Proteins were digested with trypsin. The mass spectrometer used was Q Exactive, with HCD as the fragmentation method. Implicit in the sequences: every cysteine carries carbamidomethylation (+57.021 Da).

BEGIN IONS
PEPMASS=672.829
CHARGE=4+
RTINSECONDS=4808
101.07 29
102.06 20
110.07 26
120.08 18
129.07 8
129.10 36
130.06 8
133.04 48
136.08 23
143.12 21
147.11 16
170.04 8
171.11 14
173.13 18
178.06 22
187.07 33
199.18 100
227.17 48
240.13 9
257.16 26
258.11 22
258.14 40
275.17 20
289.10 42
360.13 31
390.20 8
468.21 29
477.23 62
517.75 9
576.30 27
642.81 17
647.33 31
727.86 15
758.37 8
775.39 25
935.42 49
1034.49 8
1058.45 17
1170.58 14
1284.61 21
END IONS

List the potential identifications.
IITVEDHYQAGGIGEAVCQAVSDQK
Confidence: very strong

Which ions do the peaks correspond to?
{"y1": 147.11, "y2": 275.17, "y3": 390.20, "y4": 477.23, "y5": 576.30, "y6": 647.33, "y7": 775.39, "y8": 935.42, "y8^2+": 468.21, "y9": 1034.49, "y9^2+": 517.75, "b2": 227.17, "b10": 1170.58, "b12": 1284.61, "b12^2+": 642.81, "b14^2+": 727.86, "y1-H2O": 129.10, "y2-H2O": 257.16, "y2-NH3": 258.14, "y7-NH3": 758.37, "a2": 199.18, "int. AG": 129.07, "int. GI-CO": 143.12, "int. GI": 171.11, "int. GE": 187.07, "int. GEA": 258.11, "int. CQ": 289.10, "int. CQA": 360.13, "imm(Q)": 101.07, "imm(E)": 102.06, "imm(H)": 110.07, "imm(C(cam))": 133.04, "imm(Y)": 136.08}

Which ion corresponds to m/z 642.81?
m/z 642.81: b12^2+, the first 12 residues (IITVEDHYQAGG), charge 2+.

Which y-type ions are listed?
y1, y2, y3, y4, y5, y6, y7, y8 and y9.

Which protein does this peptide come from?
Transketolase (bma-tkt-1, A0A0K0IYT1), residues 554 to 578.